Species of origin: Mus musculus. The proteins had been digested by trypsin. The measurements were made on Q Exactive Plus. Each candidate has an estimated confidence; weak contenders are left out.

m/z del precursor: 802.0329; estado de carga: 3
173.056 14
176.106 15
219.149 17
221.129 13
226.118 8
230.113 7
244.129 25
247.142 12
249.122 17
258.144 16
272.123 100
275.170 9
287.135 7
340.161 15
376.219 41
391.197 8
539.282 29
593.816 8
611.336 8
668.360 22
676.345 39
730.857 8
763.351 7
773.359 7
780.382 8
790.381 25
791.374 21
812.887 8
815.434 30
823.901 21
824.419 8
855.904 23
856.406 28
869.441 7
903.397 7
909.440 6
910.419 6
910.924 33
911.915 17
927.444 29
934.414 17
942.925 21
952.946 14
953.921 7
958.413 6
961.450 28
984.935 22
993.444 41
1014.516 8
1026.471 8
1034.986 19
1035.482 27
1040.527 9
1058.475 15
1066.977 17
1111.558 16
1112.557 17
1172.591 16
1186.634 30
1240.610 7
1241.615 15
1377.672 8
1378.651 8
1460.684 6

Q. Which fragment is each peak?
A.
m/z 173.056: b2
m/z 219.149: VF-28 internal
m/z 221.129: FT-28 internal
m/z 230.113: TQ internal
m/z 244.129: a3
m/z 247.142: VF internal
m/z 249.122: FT internal
m/z 258.144: y2-17
m/z 272.123: b3
m/z 275.170: y2
m/z 376.219: y3
m/z 539.282: y4
m/z 676.345: y5
m/z 773.359: y6-17
m/z 790.381: y6
m/z 823.901: y14-64^2+
m/z 855.904: y14^2+
m/z 856.406: y14^2+ isotope
m/z 909.440: y7-18
m/z 910.419: y7-17
m/z 910.924: y15-64^2+
m/z 927.444: y7
m/z 934.414: y15-17^2+
m/z 942.925: y15^2+
m/z 961.450: y16-64^2+
m/z 984.935: y16-17^2+
m/z 993.444: y16^2+
m/z 1034.986: y17-64^2+
m/z 1035.482: y17-64^2+ isotope
m/z 1040.527: y8
m/z 1058.475: y17-17^2+
m/z 1066.977: y17^2+
m/z 1111.558: y9
m/z 1112.557: y9 isotope
m/z 1240.610: y10
m/z 1377.672: y11

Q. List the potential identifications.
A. GDVFTC[+71.0371]SVM[+15.9949]HEALHNHYTQK (very likely)

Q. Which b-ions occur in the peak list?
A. b2 and b3.

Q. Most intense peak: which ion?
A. It is b3 at m/z 272.123: the first 3 residues (GDV), charge 1+.